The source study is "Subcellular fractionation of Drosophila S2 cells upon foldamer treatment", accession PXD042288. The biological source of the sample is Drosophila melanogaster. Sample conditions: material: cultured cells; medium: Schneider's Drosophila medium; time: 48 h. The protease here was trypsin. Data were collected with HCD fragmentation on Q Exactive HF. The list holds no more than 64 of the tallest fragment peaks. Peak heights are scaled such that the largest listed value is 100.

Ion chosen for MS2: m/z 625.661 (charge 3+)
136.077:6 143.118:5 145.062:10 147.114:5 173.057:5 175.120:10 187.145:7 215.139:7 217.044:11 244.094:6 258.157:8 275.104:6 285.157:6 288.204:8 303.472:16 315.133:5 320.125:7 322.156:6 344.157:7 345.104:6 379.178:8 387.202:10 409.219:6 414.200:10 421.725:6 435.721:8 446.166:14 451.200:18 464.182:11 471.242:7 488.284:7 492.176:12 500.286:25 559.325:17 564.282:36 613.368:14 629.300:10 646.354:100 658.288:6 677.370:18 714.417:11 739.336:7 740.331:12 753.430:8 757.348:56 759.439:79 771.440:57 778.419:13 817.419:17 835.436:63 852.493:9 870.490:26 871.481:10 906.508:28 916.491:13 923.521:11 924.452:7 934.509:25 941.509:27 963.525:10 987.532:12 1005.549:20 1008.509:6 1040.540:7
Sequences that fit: {"VGQESQQIAVGTLLEM[Oxidation]R": "confident"}
Elemental formula: C78H135N23O28S
Matched intensity: 50%
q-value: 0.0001
Taxon: Drosophila melanogaster
Neutral mass: 1873.961 Da
Residues whose order the peaks leave open: V1-Q3, S5-Q6
Interpreted peaks:
136.077 6 none
143.118 5 none
145.062 10 none
147.114 5 none
173.057 5 none
175.120 10 y1
187.145 7 none
215.139 7 none
217.044 11 none
244.094 6 none
258.157 8 y2-CH4SO
275.104 6 none
285.157 6 b3
288.204 8 none
303.472 16 none
315.133 5 GQE internal
320.125 7 none
322.156 6 y2
344.157 7 SQQ internal
345.104 6 none
379.178 8 none
387.202 10 y3-CH4SO
409.219 6 y7-H2O++
414.200 10 b4
421.725 6 none
435.721 8 none
446.166 14 none
451.200 18 y3
464.182 11 none
471.242 7 none
488.284 7 none
492.176 12 none
500.286 25 y4-CH4SO
559.325 17 none
564.282 36 y4
613.368 14 y5-CH4SO
629.300 10 b6
646.354 100 none
658.288 6 none
677.370 18 y5
714.417 11 y6-CH4SO
739.336 7 b7-H2O
740.331 12 b7-NH3
753.430 8 none
757.348 56 b7
759.439 79 none
771.440 57 y7-CH4SO
778.419 13 y6
817.419 17 y7-H2O
835.436 63 y7
852.493 9 none
870.490 26 none
871.481 10 none
906.508 28 none
916.491 13 y8-H2O
923.521 11 none
924.452 7 b9-NH3
934.509 25 y8
941.509 27 none
963.525 10 none
987.532 12 y9-H2O
1005.549 20 y9
1008.509 6 none
1040.540 7 b10